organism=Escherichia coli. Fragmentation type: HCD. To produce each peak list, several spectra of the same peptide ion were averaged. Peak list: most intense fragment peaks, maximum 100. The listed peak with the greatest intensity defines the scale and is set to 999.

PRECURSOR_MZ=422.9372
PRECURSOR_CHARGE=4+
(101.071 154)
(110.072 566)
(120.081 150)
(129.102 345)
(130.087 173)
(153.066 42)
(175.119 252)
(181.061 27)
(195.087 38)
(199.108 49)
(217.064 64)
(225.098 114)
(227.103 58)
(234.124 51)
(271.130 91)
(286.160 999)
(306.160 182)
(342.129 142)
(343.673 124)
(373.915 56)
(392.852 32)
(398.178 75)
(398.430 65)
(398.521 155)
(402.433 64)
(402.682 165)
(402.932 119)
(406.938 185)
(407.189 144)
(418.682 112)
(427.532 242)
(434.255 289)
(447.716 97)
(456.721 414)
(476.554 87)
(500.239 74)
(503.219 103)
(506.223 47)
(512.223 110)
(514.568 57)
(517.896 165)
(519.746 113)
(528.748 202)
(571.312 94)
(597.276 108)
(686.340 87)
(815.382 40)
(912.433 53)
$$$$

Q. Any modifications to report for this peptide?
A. Yes, it is modified: oxidation on M1.

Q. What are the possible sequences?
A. M(ox)NFSHGSPEDHKMR (0.99)

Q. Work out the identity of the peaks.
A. 286.16 -> y4++; 110.07 -> immonium H; 456.72 -> y7++; 434.26 -> y3; 175.12 -> y1; 427.53 -> y11+++; 528.75 -> y9++; 406.94 -> p-CH4SO++++; 306.16 -> y2; 398.52 -> y10+++; 120.08 -> immonium F; 407.19 -> p-CH4SO++++ M+1; 342.13 -> internal-PED; 343.67 -> y5++; 225.10 -> internal-SH; 519.75 -> y9-H2O++; 418.68 -> p-NH3++++; 512.22 -> internal-DHKM; 597.28 -> y10++; 447.72 -> y7-H2O++; 571.31 -> y4; 686.34 -> y5; 476.55 -> y12+++; 500.24 -> y8++; 227.10 -> internal-PE; 514.57 -> y13+++; 912.43 -> y7; 199.11 -> internal-PE-CO; 815.38 -> y6; 195.09 -> internal-HG

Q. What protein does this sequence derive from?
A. Pyruvate kinase II (pykA, P21599), residues 37 to 50.